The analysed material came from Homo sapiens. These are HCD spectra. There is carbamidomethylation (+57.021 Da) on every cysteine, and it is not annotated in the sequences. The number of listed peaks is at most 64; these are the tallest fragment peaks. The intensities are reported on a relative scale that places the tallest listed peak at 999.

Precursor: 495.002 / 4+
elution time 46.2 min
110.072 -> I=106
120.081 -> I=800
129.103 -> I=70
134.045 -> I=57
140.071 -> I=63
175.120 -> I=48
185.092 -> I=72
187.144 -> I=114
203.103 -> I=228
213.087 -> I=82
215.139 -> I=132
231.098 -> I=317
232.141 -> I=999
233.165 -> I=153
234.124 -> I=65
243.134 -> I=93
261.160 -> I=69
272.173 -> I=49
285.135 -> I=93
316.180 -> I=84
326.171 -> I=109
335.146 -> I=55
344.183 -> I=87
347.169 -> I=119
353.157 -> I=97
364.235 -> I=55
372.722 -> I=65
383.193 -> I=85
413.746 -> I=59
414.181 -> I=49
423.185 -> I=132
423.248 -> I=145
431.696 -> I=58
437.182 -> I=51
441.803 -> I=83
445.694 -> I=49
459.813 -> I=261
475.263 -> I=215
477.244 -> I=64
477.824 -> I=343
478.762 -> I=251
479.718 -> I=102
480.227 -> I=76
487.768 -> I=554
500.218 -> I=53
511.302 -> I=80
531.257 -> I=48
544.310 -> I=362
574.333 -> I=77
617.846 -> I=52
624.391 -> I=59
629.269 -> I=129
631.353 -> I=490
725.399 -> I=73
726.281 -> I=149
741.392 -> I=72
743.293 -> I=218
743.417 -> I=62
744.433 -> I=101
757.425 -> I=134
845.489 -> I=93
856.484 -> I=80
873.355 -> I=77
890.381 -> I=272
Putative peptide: SQHFENFLETIGVKDGR - confident, 99%
Mods: none
Elemental formula: C87H133N25O28
Intensity explained: 73%
Residues the ladder does not order: S1-H3, F4-E5
Annotation:
mz,ion
110.07,imm(H)
120.08,imm(F)
175.12,y1
187.14,int(TI-CO)
203.10,int(ET-CO)
213.09,int(ET-H2O)
215.14,int(TI)
231.10,int(ET)
232.14,y2
233.17,int(FL-CO)
243.13,int(LE)
261.16,int(FL)
285.14,int(HF)
316.18,y6++
326.17,int(LET-H2O)
335.15,b3-H2O
344.18,int(LET)
347.17,y3
353.16,b3
372.72,y7++
414.18,int(HFE)
423.25,y8++
437.18,b7-NH3++
445.69,b7++
475.26,y4
478.76,y9-H2O++
487.77,y9++
544.31,y10++
574.33,y5
617.85,y11++
629.27,b5
631.35,y6
726.28,b6-NH3
744.43,y7
845.49,y8
873.36,b7-NH3
890.38,b7